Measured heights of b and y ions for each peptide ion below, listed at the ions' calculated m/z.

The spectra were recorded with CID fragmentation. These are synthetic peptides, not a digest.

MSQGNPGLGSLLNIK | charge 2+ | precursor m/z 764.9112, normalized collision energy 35
219.080 1 b2
260.197 2 y2
347.138 1 b3
374.240 6 y3
404.160 2 b4
429.276 1 y8++
487.324 6 y4
506.314 3 y10++
518.203 17 b5
563.335 1 y11++
600.408 4 y5
615.255 2 b6
655.875 13 y13++
672.277 2 b7
687.440 6 y6
699.391 7 y14++
744.461 30 y7
785.361 8 b8
842.383 2 b9
857.545 5 y8
914.567 6 y9
929.415 2 b10
1011.620 100 y10
1042.499 3 b11
1125.663 7 y11
1155.583 6 b12
1182.684 12 y12
1269.626 3 b13
1310.743 1 y13
1382.710 5 b14
1397.775 1 y14

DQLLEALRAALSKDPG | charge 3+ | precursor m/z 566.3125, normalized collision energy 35
173.092 2 y2
244.093 18 b2
252.127 1 y5++
288.119 2 y3
308.669 3 y6++
344.187 1 y7++
357.177 15 b3
379.706 1 y8++
416.214 9 y4
457.756 11 y9++
470.261 26 b4
470.267 26 b8++
503.246 27 y5
505.785 30 b9++
514.298 8 y10++
541.304 33 b10++
549.817 10 y11++
597.846 14 b11++
614.338 31 y12++
616.330 38 y6
641.362 22 b12++
670.880 74 y13++
687.367 6 y7
705.409 2 b13++
727.422 100 y14++
758.404 10 y8
762.923 24 b14++
783.425 4 b7
791.452 1 y15++
811.449 1 b15++
914.505 1 y9
939.526 1 b8
1010.563 2 b9
1027.589 1 y10
1081.600 5 b10
1194.684 1 b11
1281.716 1 b12

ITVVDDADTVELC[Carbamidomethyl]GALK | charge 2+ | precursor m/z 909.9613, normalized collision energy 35
260.197 1 y2
314.207 3 b3
331.234 2 y3
388.255 15 y4
413.276 9 b4
445.244 1 y8++
528.303 7 b5
548.286 32 y5
553.282 1 y10++
643.330 8 b6
646.314 1 y12++
661.370 37 y6
703.827 1 y13++
714.367 9 b7
753.361 4 y14++
790.413 100 y7
829.394 18 b8
853.419 5 y16++
889.481 33 y8
930.441 9 b9
990.529 36 y9
1029.510 16 b10
1105.556 57 y10
1158.552 14 b11
1176.593 26 y11
1271.637 7 b12
1291.620 28 y12
1406.647 58 y13
1431.667 6 b13
1488.689 3 b14
1505.715 24 y14
1559.726 5 b15
1604.784 5 y15
1672.810 5 b16
1705.831 1 y16

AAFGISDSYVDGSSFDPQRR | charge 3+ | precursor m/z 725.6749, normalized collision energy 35
230.143 1 y3++
278.669 1 y4++
290.150 1 b3
331.220 1 y2
336.183 1 y5++
347.171 4 b4
453.233 1 y7++
459.279 1 y3
460.255 7 b5
525.260 3 y9++
547.287 2 b6
556.331 2 y4
582.773 1 y10++
632.307 3 y11++
662.314 1 b7
671.358 1 y5
713.839 4 y12++
749.346 1 b8
757.355 8 y13++
814.869 21 y14++
858.385 100 y15++
905.459 1 y7
912.410 1 b9
914.927 19 y16++
943.437 46 y17++
992.491 1 y8
1000.953 1 b19++
1011.478 2 b10
1016.972 15 y18++
1049.512 1 y9
1052.490 1 y19++
1126.505 1 b11
1164.539 1 y10
1183.527 1 b12
1263.608 1 y11
1270.559 1 b13
1504.659 1 b15
1513.703 1 y13
1619.686 1 b16
1628.730 1 y14
1885.868 1 y17

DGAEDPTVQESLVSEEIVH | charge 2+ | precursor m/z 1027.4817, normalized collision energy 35
368.229 5 y3
373.135 4 b4
488.162 16 b5
497.272 11 y4
571.290 1 y10++
585.215 2 b6
626.314 9 y5
635.320 1 y11++
684.854 2 y12++
686.263 9 b7
713.346 96 y6
735.378 1 y13++
783.904 65 y14++
785.331 73 b8
812.415 45 y7
841.418 21 y15++
905.939 7 y16++
913.390 25 b9
925.499 16 y8
941.457 6 y17++
969.968 16 y18++
1012.531 35 y9
1042.432 15 b10
1129.464 9 b11
1141.573 44 y10
1242.548 16 b12
1269.632 100 y11
1341.617 57 b13
1368.701 17 y12
1428.649 5 b14
1469.748 5 y13
1557.692 6 b15
1566.801 60 y14
1681.828 9 y15
1686.734 6 b16
1799.818 3 b17
1810.870 1 y16
1881.908 1 y17
1898.887 7 b18

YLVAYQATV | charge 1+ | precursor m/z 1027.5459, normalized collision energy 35
376.223 4 b3
418.230 6 y4
447.260 9 b4
581.293 14 y5
610.324 21 b5
652.330 11 y6
738.382 51 b6
751.398 7 y7
809.419 100 b7
864.483 2 y8
910.467 85 b8

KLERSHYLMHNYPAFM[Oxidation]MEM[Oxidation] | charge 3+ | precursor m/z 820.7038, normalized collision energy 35
242.186 1 b2
264.169 1 b4++
295.096 6 y2
307.685 1 b5++
371.229 1 b3
376.214 2 b6++
426.136 5 y3
457.746 4 b7++
514.288 5 b8++
527.330 32 b4
573.172 13 y4
579.808 4 b9++
614.362 3 b5
648.338 17 b10++
705.359 21 b11++
717.271 5 y11++
720.240 13 y5
751.421 5 b6
773.813 4 y12++
786.891 100 b12++
835.417 5 b13++
855.345 3 y13++
870.936 54 b14++
888.330 28 y7
914.484 2 b7
944.470 75 b15++
1017.987 7 b16++
1027.568 3 b8
1051.393 10 y8
1109.963 1 y17++
1158.609 4 b9
1165.436 4 y9
1166.505 10 y18++
1295.668 2 b10
1302.495 3 y10
1409.711 1 b11
1433.536 1 y11
1572.774 1 b12

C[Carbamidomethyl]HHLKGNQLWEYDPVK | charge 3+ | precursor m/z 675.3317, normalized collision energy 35
218.082 1 b3++
246.181 2 y2
298.097 19 b2
311.166 1 y5++
338.671 1 b5++
343.234 47 y3
375.687 1 y6++
424.203 2 b7++
435.156 5 b3
458.261 3 y4
468.727 2 y7++
488.233 4 b8++
525.269 1 y8++
544.775 36 b9++
548.240 7 b4
589.298 5 y9++
621.324 17 y5
637.814 15 b10++
646.320 2 y10++
676.335 1 b5
702.336 12 b11++
733.356 1 b6
738.878 7 y12++
750.367 22 y6
783.867 6 b12++
795.420 12 y13++
841.381 100 b13++
847.399 4 b7
863.949 72 y14++
889.907 3 b14++
936.446 46 y7
939.441 18 b15++
975.458 2 b8
1049.530 8 y8
1088.542 3 b9
1177.589 1 y9
1274.621 1 b10
1291.632 1 y10
1348.653 1 y11
1476.748 1 y12
1566.727 1 b12

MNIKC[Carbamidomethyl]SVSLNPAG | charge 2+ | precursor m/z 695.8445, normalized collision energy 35
244.129 45 y3
246.091 9 b2
358.172 31 y4
359.175 13 b3
417.204 4 b7++
471.256 6 y5
487.270 6 b4
517.262 2 b9++
558.288 42 y6
573.303 7 y11++
574.284 19 b10++
622.810 20 b11++
630.324 26 y12++
647.300 9 b5
657.357 13 y7
658.328 48 b12++
734.332 8 b6
744.389 4 y8
833.401 61 b7
904.419 25 y9
920.433 16 b8
1032.514 12 y10
1033.517 63 b9
1145.598 5 y11
1147.560 100 b10
1244.613 3 b11
1259.641 1 y12